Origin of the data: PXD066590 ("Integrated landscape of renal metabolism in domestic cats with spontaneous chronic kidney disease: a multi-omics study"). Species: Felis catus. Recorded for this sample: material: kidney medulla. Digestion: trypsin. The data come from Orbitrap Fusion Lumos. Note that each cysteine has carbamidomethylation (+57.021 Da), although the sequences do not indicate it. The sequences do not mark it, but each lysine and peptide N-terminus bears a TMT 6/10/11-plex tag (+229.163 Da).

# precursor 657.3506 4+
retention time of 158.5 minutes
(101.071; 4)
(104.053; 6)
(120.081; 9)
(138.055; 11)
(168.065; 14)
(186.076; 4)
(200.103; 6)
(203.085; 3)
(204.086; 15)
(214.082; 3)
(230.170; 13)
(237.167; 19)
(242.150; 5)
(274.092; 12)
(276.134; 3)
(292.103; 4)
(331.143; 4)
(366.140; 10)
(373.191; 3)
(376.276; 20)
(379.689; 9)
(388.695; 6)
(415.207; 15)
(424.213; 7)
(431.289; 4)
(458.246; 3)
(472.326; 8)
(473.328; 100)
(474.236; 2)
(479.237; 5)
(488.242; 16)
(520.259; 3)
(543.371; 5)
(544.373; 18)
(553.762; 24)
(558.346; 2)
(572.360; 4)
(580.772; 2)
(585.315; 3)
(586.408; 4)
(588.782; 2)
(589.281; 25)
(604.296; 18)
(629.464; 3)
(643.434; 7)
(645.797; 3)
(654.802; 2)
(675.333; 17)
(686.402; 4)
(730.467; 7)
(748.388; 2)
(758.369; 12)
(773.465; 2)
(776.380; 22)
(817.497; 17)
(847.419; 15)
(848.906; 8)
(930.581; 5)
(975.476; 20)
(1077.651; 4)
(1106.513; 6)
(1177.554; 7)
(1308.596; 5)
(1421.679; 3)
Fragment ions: [(376.276, "y1"), (473.328, "y2"), (237.167, "y2 2+"), (586.408, "y3"), (643.434, "y4"), (730.467, "y5"), (817.497, "y6"), (930.581, "y7"), (1077.651, "y8"), (604.296, "b3"), (675.333, "b4"), (776.380, "b5"), (847.419, "b6"), (975.476, "b7"), (1106.513, "b8"), (1177.554, "b9"), (1308.596, "b10"), (1421.679, "b11"), (758.369, "b5-H2O"), (748.388, "a5"), (200.103, "int AQ"), (203.085, "int MA"), (242.150, "int LQ"), (276.134, "int QF"), (331.143, "int AQM"), (373.191, "int MLQ"), (520.259, "int MLQF"), (101.071, "Q immonium"), (104.053, "M immonium"), (120.081, "F immonium"), (230.170, "intact tag")]
Suggested sequence: MQDATAQMAMLQFISSGLPK
Assignment confidence: 99%
Modifications: only the fixed ones
Monoisotopic mass: 2625.3734 Da
Cleavages seen: 17 of 19
Protein: Aconitate hydratase, mitochondrial (ACO2, A0ABI8ADN6)
Residues: 105-124
Neutral mass: 2625.373 Da
Order not shown by the fragments: M1-D3